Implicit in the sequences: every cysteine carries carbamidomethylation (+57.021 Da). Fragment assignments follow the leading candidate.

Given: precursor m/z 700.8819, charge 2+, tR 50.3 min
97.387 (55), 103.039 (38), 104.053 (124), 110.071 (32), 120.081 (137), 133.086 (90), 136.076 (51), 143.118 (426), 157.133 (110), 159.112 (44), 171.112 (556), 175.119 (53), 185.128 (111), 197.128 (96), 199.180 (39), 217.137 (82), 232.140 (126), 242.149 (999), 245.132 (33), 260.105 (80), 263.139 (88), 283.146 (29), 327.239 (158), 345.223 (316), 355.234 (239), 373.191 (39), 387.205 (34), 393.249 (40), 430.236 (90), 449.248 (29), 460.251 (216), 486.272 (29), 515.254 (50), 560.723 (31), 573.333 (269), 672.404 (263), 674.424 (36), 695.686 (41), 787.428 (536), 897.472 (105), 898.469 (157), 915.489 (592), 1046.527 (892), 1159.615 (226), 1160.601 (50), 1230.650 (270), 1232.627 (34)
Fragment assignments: 175.119: y1 +R; 232.140: y2 +G; 345.223: y3 +L; 460.251: y4 +D; 573.333: y5 +I; 672.404: y6 +V; 787.428: y7 +D; 915.489: y8 +Q; 1046.527: y9 +M; 1159.615: y10 +L; 1230.650: y11 +A; 171.112: b2 +AV; 242.149: b3 +A; 355.234: b4 +L; 486.272: b5 +M; 897.472: y8-H2O; 898.469: y8-NH3; 515.254: y9-NH3(2+); 143.118: a2; 327.239: a4; 157.133: AL-CO internal; 185.128: AL internal; 217.137: LM-CO internal; 245.132: LM internal; 260.105: MQ internal; 373.191: LMQ internal; 104.053: immonium M
Candidates, best first:
1. AVALMQDVIDLGR - 99%
Modifications: none | Elemental formula: C60H105N17O19S | Monoisotopic mass: 1399.7493 Da | Precursor error: -0.1 ppm | Matched intensity: 87% | Backbone bonds with an ion: 11 of 12 | Protein's organism: Nezara viridula | Stretches of unproven order: A1-V2

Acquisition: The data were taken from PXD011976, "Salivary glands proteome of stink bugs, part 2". organism=Nezara viridula. The sample: material: salivary glands; sex and stage: mature female; extract: soluble protein extract, trypsin digest. The proteins underwent trypsin digestion. What were the spectra measured on? Q Exactive Plus.